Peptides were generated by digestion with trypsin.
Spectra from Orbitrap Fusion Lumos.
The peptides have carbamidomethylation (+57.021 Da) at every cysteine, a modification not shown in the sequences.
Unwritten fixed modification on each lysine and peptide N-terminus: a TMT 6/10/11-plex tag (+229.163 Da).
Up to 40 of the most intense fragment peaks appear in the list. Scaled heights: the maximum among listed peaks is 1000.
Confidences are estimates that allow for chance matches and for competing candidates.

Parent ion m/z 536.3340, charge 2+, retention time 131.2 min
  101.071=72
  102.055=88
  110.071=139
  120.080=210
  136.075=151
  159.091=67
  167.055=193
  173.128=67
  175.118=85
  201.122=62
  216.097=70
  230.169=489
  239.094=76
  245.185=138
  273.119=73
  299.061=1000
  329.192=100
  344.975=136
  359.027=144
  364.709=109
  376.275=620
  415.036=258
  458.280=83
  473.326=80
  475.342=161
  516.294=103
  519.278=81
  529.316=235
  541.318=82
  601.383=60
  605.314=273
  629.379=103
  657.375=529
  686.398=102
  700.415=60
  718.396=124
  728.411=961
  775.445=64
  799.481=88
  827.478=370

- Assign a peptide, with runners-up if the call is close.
  EVAQAVLL
Estimated confidence: very high
Not ruled out: none

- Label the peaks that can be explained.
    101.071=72 imm(Q)
  102.055=88 imm(E)
  110.071=139 unknown
  120.080=210 unknown
  136.075=151 unknown
  159.091=67 unknown
  167.055=193 unknown
  173.128=67 unknown
  175.118=85 unknown
  201.122=62 unknown
  216.097=70 unknown
  230.169=489 whole tag
  239.094=76 unknown
  245.185=138 y2
  273.119=73 unknown
  299.061=1000 unknown
  329.192=100 unknown
  344.975=136 unknown
  359.027=144 unknown
  364.709=109 unknown
  376.275=620 unknown
  415.036=258 unknown
  458.280=83 b2
  473.326=80 unknown
  475.342=161 unknown
  516.294=103 unknown
  519.278=81 unknown
  529.316=235 b3
  541.318=82 unknown
  601.383=60 unknown
  605.314=273 unknown
  629.379=103 a4
  657.375=529 b4
  686.398=102 unknown
  700.415=60 a5
  718.396=124 unknown
  728.411=961 b5
  775.445=64 unknown
  799.481=88 a6
  827.478=370 b6

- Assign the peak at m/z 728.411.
  The m/z 728.411 peak is b5, meaning the first 5 residues (EVAQA), charge 1+.